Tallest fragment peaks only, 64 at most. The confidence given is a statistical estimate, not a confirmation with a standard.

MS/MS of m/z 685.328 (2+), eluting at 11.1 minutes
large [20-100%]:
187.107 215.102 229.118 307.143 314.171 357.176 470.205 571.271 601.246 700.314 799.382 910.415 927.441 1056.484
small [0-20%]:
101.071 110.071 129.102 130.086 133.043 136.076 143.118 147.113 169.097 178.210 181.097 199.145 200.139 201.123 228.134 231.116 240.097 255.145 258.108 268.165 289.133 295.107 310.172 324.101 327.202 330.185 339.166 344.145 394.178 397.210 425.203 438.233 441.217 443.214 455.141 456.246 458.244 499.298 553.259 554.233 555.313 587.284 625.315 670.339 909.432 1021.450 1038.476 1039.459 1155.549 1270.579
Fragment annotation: 147.113 is y1 +K, 307.143 is y2 +C[+57.0215], 470.205 is y3 +Y, 601.246 is y4 +M, 700.314 is y5 +V, 799.382 is y6 +V, 927.441 is y7 +Q, 1056.484 is y8 +E, 1155.549 is y9 +V, 1270.579 is y10 +D, 215.102 is b2 +VD, 314.171 is b3 +V, 443.214 is b4 +E, 571.271 is b5 +Q, 670.339 is b6 +V, 129.102 is y1-H2O, 130.086 is y1-NH3, 289.133 is y2-H2O, 910.415 is y7-NH3, 1038.476 is y8-H2O, 1039.459 is y8-NH3, 425.203 is b4-H2O, 553.259 is b5-H2O, 187.107 is a2, 199.145 is VV internal, 200.139 is QV-CO internal, 201.123 is VE-CO internal, 228.134 is QV internal, 229.118 is VE internal, 231.116 is VM internal, 240.097 is EQ-H2O internal, 258.108 is EQ internal, 324.101 is YC[+57.0215] internal, 327.202 is QVV internal, 330.185 is VVM internal, 339.166 is VEQ-H2O internal, 344.145 is DVE internal, 357.176 is VEQ internal, 394.178 is VMY internal, 455.141 is MYC[+57.0215] internal, 456.246 is VEQV internal, 458.244 is QVVM internal, 101.071 is immonium Q, 133.043 is immonium C(cam), 136.076 is immonium Y
First choice: VDVEQVVMYC[+57.0215]K [99%]
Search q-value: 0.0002; Neutral mass: 1368.641 Da; Residues the ladder does not order: none

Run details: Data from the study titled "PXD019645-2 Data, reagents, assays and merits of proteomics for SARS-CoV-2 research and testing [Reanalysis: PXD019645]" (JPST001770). Proteins were subjected to digestion with trypsin. These spectra were measured on Orbitrap Fusion Lumos.